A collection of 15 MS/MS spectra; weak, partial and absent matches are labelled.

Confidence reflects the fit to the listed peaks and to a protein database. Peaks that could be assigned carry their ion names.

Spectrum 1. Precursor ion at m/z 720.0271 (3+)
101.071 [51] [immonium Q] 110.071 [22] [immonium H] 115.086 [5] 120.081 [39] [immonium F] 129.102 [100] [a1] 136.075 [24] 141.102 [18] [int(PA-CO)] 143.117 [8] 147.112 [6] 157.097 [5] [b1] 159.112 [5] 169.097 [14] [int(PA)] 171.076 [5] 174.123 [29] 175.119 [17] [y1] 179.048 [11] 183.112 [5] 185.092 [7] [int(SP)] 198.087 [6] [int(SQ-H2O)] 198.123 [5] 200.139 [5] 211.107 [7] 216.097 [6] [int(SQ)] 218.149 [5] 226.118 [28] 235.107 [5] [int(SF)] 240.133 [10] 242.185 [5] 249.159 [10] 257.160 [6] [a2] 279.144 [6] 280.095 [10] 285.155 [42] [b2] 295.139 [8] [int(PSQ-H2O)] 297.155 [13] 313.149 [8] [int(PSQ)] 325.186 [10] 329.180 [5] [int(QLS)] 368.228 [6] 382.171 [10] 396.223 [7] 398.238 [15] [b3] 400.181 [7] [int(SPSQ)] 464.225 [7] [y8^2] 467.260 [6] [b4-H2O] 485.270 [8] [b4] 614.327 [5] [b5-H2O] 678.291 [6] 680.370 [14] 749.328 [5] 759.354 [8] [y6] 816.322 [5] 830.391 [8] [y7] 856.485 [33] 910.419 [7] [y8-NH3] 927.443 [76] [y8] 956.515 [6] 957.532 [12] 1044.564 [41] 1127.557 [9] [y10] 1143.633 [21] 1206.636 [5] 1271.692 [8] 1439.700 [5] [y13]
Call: [Carbamidomethyl]-VQLSFSPSQSLPASQTHMR
Confidence: very likely
Bonds covered: 10 of 18
Species: Rattus norvegicus
Observed mass: 2157.059 Da

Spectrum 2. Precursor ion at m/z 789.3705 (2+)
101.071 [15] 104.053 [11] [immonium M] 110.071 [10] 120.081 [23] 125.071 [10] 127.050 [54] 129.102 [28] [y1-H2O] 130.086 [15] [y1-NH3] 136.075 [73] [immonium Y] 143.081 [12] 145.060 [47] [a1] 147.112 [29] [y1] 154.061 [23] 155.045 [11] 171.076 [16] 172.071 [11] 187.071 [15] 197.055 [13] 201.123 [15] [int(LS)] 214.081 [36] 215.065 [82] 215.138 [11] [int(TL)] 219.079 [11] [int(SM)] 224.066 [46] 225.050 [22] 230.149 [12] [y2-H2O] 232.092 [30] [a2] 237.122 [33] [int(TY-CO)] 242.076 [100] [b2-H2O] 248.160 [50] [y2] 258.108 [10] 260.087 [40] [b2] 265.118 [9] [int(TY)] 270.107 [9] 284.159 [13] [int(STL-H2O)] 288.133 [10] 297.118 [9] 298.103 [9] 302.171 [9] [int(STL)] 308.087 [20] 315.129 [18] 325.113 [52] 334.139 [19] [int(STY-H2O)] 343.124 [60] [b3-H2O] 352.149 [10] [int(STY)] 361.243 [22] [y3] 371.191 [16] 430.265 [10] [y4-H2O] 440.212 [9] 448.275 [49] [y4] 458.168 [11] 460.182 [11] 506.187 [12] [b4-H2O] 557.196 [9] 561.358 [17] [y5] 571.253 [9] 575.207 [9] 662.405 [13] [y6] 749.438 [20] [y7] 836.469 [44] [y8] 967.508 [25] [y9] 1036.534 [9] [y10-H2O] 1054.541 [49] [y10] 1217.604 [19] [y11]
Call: [Carbamidomethyl]-DSTYSMSSTLSLTK
Confidence: likely
Observed mass: 1576.726 Da

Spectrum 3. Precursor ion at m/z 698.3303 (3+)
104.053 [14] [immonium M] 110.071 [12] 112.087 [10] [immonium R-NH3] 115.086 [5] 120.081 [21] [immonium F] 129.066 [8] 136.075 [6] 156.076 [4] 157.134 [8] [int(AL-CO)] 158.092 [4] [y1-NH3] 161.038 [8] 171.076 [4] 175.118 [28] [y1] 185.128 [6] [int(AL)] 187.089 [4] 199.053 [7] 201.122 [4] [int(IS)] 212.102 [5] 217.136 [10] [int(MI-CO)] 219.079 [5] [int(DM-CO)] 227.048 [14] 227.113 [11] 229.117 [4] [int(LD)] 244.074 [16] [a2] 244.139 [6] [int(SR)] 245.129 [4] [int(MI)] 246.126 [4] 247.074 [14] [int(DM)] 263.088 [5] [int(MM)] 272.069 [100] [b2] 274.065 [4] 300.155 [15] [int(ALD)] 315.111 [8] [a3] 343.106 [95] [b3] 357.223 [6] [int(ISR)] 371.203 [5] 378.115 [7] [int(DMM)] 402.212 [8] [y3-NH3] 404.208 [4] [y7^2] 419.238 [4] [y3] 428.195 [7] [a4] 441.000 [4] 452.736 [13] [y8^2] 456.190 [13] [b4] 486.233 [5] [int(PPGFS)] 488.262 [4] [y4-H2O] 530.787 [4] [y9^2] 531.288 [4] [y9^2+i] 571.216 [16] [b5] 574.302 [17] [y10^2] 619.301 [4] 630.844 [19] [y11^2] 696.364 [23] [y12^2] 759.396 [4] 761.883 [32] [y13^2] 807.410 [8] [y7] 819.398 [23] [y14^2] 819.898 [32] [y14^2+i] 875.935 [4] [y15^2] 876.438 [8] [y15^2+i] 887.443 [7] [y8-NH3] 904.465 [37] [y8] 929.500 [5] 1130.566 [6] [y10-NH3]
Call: C[Carbamidomethyl]Q[Ammonia-loss]ALDMMISRPPGFSPFR
Confidence: likely
Observed mass: 2091.969 Da

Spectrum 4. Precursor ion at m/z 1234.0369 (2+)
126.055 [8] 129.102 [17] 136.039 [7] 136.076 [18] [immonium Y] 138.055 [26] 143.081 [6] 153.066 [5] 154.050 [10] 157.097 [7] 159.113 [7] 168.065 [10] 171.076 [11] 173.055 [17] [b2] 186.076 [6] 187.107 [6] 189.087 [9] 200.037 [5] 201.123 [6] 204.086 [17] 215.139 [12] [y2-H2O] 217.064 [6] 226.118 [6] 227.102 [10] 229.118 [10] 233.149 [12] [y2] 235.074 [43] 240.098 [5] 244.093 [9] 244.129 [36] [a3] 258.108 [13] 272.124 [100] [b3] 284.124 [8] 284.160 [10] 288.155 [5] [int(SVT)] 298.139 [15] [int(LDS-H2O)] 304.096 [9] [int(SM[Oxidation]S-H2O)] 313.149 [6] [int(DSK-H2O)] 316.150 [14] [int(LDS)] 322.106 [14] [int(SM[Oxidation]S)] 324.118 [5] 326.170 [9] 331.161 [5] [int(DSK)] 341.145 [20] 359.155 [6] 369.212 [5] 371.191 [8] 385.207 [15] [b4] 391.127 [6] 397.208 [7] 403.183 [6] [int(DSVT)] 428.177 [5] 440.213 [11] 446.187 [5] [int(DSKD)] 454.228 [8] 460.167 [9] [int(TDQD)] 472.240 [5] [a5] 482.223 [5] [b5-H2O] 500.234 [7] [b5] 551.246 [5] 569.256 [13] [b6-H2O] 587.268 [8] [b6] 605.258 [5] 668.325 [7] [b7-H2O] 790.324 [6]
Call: DGVLDSVTDQDSKDSTYSM[Oxidation]SSTL
Confidence: very likely
Bonds covered: 6 of 22
Observed mass: 2466.059 Da

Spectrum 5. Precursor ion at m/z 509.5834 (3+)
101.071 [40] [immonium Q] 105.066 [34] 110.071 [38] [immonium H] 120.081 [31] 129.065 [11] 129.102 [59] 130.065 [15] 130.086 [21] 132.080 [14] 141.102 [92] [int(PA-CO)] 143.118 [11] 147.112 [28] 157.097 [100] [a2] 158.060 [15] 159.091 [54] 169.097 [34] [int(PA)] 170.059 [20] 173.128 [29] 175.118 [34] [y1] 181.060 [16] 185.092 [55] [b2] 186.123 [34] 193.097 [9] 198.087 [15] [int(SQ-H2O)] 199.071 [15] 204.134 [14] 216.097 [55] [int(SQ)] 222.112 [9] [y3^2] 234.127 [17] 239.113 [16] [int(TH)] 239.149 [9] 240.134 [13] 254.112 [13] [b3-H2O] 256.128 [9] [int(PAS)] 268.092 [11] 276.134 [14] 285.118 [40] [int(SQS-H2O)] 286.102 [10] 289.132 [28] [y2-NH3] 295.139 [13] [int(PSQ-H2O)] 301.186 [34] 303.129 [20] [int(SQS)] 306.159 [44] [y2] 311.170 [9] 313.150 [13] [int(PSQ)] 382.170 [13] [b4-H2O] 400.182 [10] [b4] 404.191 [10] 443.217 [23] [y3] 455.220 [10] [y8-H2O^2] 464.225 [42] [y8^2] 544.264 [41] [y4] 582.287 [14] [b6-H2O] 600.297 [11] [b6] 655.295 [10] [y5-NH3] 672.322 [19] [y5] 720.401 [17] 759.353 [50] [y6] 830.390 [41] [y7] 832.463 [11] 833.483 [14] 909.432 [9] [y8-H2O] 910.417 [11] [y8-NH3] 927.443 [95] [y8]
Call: SPSQSLPASQTHMR
Confidence: near certain
Bonds covered: 10 of 13
Observed mass: 1525.728 Da

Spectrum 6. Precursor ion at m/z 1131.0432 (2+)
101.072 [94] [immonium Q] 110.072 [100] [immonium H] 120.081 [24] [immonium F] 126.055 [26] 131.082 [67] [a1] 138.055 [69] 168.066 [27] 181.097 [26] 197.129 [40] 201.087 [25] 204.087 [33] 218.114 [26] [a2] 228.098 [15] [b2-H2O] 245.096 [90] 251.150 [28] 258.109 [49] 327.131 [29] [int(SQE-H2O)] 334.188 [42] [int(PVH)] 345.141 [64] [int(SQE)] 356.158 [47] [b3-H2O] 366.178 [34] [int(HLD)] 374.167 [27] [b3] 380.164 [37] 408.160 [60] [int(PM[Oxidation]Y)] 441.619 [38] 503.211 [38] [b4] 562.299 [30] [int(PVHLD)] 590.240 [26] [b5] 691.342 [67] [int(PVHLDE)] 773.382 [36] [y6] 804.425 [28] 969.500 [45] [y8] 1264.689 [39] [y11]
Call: [Carbamidomethyl]-TSQESPM[Oxidation]YPVVPVHLDEIF
Confidence: toss-up
Observed mass: 2260.072 Da

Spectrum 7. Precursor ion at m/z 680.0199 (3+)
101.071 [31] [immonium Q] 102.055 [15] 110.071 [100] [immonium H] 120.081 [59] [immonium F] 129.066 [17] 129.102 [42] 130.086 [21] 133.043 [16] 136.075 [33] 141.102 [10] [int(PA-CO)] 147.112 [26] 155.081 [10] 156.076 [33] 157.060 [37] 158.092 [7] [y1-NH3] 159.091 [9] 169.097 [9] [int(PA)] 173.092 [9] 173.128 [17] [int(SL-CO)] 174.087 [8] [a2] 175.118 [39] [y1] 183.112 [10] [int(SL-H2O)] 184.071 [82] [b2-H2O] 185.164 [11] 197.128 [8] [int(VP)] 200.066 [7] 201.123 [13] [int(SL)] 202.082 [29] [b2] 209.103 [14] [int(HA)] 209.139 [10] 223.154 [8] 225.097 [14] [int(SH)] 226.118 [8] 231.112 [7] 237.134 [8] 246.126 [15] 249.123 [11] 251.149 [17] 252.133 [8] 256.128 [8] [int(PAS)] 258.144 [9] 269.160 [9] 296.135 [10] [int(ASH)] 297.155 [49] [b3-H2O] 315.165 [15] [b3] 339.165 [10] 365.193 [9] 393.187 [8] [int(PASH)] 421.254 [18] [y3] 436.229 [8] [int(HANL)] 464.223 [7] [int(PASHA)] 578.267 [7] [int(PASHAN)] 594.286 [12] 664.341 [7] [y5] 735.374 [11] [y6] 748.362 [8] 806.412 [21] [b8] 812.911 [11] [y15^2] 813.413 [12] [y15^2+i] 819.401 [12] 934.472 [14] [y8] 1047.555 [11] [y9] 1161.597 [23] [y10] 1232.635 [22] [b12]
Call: [Carbamidomethyl]-GSLVPASHANLQAAQDFVR
Confidence: likely
Observed mass: 2037.038 Da

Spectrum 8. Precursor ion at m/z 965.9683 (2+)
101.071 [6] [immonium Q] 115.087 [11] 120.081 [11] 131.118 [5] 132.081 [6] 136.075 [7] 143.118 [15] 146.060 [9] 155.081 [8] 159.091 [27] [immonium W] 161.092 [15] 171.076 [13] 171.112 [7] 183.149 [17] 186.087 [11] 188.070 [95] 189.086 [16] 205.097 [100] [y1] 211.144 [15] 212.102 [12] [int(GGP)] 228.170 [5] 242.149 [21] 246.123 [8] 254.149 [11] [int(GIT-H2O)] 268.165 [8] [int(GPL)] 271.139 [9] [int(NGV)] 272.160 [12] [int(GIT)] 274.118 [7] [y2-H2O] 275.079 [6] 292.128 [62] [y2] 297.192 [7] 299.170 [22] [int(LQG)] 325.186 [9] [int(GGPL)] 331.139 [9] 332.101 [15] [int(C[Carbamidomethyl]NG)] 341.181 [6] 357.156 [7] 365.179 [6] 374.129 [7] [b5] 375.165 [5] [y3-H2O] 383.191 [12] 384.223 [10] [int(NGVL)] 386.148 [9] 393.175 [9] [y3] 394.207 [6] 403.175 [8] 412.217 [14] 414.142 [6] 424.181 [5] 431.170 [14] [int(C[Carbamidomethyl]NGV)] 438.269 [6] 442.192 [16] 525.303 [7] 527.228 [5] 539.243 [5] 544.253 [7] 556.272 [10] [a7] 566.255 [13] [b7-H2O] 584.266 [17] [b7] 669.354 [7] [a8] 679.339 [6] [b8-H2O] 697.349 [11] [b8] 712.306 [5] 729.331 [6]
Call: GDSGGPLIC[Carbamidomethyl]NGVLQGITSW
Confidence: very likely
Bonds covered: 6 of 18
Observed mass: 1929.922 Da

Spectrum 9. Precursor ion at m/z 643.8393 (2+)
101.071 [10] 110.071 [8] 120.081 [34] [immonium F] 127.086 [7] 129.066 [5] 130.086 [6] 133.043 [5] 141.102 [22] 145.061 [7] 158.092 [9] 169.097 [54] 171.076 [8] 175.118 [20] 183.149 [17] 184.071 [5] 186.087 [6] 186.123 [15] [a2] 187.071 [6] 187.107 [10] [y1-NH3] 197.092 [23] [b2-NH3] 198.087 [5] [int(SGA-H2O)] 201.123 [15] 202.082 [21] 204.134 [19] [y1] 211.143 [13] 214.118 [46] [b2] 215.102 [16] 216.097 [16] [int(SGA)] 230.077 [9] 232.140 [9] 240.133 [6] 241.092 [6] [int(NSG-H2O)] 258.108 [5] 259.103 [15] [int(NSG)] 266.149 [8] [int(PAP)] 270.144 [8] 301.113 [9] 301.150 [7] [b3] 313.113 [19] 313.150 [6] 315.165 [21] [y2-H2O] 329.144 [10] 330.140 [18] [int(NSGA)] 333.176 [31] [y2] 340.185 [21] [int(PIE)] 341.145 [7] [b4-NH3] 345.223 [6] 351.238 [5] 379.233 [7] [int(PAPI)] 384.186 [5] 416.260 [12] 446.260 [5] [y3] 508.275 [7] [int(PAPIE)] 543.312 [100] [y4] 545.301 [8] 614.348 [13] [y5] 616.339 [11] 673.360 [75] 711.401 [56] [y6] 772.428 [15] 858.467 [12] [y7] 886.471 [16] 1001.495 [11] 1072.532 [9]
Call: VNSGAFPAPIEK[Carbamidomethyl]
Confidence: likely
Observed mass: 1285.664 Da

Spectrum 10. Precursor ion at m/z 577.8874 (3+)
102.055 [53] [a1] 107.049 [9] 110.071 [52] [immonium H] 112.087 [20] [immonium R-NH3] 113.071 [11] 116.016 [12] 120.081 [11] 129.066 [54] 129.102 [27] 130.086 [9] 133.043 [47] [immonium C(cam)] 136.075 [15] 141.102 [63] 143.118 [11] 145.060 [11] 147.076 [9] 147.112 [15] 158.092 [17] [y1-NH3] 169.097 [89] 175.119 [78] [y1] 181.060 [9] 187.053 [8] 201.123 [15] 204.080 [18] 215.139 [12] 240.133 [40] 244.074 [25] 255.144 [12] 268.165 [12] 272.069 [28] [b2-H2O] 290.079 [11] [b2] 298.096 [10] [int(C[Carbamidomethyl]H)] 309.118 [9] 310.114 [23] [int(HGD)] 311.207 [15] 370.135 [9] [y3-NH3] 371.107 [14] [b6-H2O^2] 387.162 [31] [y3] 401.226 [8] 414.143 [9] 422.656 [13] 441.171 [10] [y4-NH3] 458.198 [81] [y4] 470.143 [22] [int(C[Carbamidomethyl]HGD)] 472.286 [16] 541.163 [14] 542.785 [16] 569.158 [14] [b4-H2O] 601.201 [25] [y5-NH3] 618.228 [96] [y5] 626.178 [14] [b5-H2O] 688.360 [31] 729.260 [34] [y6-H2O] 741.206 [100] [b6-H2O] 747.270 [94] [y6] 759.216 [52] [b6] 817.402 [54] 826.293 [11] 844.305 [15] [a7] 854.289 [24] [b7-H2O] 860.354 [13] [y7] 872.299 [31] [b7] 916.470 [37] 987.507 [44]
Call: EC[Carbamidomethyl]C[Carbamidomethyl]HGDLLEC[Carbamidomethyl]AD[Dehydrated]DR
Confidence: toss-up
Alternative assignments: EC[Carbamidomethyl]C[Carbamidomethyl]HGDLLEC[Carbamidomethyl]ADD[Dehydrated]R (toss-up)
Too few site-determining ions to place the modification firmly.
Observed mass: 1730.640 Da

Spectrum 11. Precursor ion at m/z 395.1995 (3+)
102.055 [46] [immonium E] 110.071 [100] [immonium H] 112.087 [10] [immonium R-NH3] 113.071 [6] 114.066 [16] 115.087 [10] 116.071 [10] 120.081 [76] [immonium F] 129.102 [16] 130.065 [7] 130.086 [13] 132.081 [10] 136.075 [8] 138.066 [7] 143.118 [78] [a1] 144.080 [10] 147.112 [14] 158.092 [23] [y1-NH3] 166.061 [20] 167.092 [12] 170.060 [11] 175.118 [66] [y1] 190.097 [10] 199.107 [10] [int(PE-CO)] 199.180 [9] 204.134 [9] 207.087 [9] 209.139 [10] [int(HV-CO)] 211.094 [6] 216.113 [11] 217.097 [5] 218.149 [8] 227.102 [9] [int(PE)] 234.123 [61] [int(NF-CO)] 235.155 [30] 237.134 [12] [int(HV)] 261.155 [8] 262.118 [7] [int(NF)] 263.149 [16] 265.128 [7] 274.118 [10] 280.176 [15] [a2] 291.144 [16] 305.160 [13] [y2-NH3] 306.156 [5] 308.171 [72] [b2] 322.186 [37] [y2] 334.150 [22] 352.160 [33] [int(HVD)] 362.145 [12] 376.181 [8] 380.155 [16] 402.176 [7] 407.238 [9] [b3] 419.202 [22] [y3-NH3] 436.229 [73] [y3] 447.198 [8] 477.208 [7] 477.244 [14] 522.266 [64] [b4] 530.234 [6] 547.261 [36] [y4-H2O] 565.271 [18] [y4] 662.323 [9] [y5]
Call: [Carbamidomethyl]-LHVDPENFR
Confidence: toss-up
Alternative assignments: LH[Carbamidomethyl]VDPENFR (long shot)
Too few site-determining ions to place the modification firmly.
Observed mass: 1182.577 Da

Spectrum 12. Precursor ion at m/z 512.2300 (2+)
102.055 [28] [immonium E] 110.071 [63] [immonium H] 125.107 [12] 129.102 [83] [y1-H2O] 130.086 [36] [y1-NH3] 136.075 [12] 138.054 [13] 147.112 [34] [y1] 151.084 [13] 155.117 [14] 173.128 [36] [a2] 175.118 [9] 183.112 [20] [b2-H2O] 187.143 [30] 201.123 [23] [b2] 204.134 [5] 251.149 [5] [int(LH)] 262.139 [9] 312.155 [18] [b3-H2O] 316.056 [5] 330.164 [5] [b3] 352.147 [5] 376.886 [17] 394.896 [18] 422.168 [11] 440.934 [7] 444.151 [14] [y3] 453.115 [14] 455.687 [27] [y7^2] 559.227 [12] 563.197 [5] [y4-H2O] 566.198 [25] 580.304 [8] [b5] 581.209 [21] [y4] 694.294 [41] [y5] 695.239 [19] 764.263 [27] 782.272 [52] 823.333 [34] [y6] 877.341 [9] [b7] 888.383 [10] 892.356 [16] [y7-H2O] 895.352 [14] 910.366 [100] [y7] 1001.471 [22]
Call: LSELHC[Carbamidomethyl]DK with a sodium ion in place of a proton (+21.982 Da) (unlocalised)
Confidence: very likely
Observed mass: 1022.445 Da

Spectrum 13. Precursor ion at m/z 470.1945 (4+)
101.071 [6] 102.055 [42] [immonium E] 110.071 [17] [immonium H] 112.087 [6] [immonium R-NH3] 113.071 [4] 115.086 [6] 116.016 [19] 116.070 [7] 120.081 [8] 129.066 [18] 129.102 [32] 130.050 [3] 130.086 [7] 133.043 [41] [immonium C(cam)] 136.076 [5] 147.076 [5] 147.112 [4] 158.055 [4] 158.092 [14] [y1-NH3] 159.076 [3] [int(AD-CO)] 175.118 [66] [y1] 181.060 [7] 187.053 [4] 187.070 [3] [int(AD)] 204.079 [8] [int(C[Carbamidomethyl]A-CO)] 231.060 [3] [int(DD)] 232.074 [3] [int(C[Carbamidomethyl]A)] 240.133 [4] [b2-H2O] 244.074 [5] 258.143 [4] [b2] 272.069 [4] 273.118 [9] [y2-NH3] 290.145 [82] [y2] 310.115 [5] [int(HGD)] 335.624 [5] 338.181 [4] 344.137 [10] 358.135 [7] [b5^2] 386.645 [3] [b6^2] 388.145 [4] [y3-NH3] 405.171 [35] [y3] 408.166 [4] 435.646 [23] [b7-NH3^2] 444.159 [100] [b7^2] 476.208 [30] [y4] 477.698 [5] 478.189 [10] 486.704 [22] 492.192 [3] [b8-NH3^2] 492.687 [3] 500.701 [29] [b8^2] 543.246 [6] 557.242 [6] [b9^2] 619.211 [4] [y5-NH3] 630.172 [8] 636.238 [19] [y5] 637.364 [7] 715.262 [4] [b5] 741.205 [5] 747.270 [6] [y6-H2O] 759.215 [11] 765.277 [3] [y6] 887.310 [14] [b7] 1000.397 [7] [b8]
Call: KEC[Carbamidomethyl]C[Carbamidomethyl]HGDLLEC[Carbamidomethyl]ADDR
Confidence: near certain
Bonds covered: 11 of 14
Observed mass: 1876.749 Da

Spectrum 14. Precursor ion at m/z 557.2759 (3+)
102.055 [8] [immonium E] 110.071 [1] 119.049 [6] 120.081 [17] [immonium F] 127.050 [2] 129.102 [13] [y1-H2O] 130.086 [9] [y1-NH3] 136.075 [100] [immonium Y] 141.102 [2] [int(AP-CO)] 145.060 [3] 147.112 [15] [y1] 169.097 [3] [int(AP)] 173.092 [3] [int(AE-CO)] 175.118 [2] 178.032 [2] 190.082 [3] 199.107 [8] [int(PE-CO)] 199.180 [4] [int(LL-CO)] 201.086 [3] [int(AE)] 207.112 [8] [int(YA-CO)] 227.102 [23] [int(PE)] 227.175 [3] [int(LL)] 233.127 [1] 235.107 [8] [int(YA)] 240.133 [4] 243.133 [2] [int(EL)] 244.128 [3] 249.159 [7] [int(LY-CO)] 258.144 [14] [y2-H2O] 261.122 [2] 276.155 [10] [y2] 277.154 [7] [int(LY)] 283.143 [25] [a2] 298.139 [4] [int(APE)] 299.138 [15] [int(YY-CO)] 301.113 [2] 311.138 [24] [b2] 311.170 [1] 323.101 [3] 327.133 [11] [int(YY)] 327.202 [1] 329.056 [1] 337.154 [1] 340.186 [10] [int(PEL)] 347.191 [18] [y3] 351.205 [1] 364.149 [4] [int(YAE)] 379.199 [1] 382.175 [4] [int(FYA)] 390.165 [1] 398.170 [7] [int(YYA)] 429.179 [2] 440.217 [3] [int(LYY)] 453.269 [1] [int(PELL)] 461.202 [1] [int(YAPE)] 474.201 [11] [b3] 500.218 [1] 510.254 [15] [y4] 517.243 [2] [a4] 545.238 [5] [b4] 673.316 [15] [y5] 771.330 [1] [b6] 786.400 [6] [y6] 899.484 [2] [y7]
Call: YFYAPELLYYAEK
Confidence: near certain
Bonds covered: 10 of 12
Species: Rattus norvegicus
Observed mass: 1668.806 Da

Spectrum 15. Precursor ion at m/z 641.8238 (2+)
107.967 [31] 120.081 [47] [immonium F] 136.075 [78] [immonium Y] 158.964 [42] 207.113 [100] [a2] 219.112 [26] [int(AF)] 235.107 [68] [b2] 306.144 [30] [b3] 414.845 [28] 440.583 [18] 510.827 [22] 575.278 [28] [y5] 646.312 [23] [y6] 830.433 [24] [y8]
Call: AYAFALAGNQEK
Confidence: very likely
Bonds covered: 5 of 11
Observed mass: 1281.633 Da

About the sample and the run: Origin (species): Rattus norvegicus. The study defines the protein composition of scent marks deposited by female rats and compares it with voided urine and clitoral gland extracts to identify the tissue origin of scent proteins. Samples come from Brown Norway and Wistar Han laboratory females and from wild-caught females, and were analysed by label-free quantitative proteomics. Scent marks, urine or clitoral gland extracts diluted in 25 mM ammonium bicarbonate, in-solution trypsin digestion; nanoLC C18 (50 cm) 3-40% acetonitrile gradient, Q Exactive or Q Exactive HF, DDA top-10 HCD, label-free quantification. The protein sample was treated with trypsin for digestion.